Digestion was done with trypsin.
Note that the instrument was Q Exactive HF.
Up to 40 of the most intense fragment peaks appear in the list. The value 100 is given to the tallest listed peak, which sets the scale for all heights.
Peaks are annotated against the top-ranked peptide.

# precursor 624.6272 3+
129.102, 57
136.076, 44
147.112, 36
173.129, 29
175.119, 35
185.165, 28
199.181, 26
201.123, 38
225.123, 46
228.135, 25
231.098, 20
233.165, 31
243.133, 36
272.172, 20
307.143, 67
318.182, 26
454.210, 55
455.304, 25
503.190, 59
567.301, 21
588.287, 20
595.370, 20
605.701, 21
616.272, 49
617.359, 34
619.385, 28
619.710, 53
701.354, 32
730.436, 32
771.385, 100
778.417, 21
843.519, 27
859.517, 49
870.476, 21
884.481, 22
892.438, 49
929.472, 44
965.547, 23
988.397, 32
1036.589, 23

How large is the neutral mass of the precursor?
Neutral mass = 3 × (m/z − 1.00728) = 1870.860 Da.

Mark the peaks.
ion	m/z
y1 +K	147.11
y2 +C[Carbamidomethyl]	307.14
y3 +F	454.21
y4 +L	567.30
y6 +FG	771.39
y7 +L	884.48
b2 +LN	228.14
b4 +C[Carbamidomethyl]D	503.19
b5 +I	616.27
b8 +QED	988.40
y1-H2O	129.10
internal LFG	318.18

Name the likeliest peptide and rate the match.
1. LNC[Carbamidomethyl]DIQEDLFGLFC[Carbamidomethyl]K	0.99

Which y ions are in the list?
y1, y2, y3, y4, y6 and y7.